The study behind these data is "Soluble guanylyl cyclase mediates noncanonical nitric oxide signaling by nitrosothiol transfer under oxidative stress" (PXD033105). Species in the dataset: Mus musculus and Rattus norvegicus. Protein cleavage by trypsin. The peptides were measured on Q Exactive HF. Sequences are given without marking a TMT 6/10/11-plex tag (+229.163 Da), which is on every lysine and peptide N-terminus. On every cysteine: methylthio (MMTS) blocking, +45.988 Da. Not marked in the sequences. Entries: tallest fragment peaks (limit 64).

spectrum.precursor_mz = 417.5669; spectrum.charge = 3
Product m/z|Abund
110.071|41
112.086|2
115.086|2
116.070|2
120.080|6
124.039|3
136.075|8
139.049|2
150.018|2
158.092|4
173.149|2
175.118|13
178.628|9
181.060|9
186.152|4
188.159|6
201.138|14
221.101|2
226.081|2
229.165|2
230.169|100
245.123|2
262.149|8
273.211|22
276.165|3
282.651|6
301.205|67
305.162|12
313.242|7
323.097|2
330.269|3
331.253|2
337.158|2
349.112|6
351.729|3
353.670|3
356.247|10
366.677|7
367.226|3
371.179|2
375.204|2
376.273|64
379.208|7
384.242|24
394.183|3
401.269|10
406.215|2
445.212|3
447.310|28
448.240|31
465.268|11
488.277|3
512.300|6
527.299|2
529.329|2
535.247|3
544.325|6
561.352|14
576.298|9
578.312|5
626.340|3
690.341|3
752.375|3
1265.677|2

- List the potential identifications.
  1. AM[+15.9949]QNNAK (firm)

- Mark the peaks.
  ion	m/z
y1	376.273
y2	447.310
y3	561.352
b1	301.205
b2	448.240
b3	576.298
b4	690.341
y3-17	544.325
b2-64	384.242
b3-64	512.300
b4-64	626.340
a1	273.211
tag ion	230.169

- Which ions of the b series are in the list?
  b1, b2, b3 and b4.

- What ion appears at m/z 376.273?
  The peak at m/z 376.273 is y1: the last residue (K), charge 1+.

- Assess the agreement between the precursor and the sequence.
  theoretical_mz=417.5691; error=-5.3 ppm.